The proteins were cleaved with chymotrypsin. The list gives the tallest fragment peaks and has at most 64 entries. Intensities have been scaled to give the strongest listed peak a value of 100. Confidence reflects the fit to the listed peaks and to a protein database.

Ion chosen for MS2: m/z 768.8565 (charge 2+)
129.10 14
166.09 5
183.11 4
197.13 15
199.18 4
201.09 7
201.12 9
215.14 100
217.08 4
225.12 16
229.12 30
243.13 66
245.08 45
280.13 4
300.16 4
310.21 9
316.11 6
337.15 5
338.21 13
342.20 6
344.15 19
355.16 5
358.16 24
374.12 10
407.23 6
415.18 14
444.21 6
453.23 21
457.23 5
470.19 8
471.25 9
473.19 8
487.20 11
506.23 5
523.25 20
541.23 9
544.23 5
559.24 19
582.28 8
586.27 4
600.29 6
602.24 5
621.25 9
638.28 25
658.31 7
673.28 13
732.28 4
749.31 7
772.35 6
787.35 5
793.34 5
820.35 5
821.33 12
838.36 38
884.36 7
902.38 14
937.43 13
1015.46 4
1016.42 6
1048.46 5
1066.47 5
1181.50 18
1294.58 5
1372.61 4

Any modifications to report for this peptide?
None.

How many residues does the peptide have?
Length: 13 residues.

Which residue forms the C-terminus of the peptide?
Phenylalanine [F].

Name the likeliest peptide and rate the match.
ELIDEVAEDKDNF
Chance of being right: 99%

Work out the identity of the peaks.
y1: 166.09
internal-AE: 201.09
internal-ID-CO: 201.12
a2: 215.14
internal-DE-CO: 217.08
b2-H2O: 225.12
internal-ID: 229.12
b2: 243.13
internal-DE: 245.08
y2: 280.13
internal-EVA: 300.16
internal-AED: 316.11
b3-H2O: 338.21
internal-LID: 342.20
internal-DEV: 344.15
internal-IDE: 358.16
internal-DEVA: 415.18
internal-AEDK: 444.21
b4-H2O: 453.23
internal-IDEV: 457.23
b4: 471.25
y4-NH3: 506.23
y4: 523.25
b5-H2O: 582.28
b5: 600.29
y5-NH3: 621.25
y5: 638.28
y6-H2O: 749.31
y7-H2O: 820.35
y7-NH3: 821.33
y7: 838.36
y8: 937.43
y9-H2O: 1048.46
y9: 1066.47
y10: 1181.50
y11: 1294.58

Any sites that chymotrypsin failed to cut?
Missed cleavage count: 1; located after L2.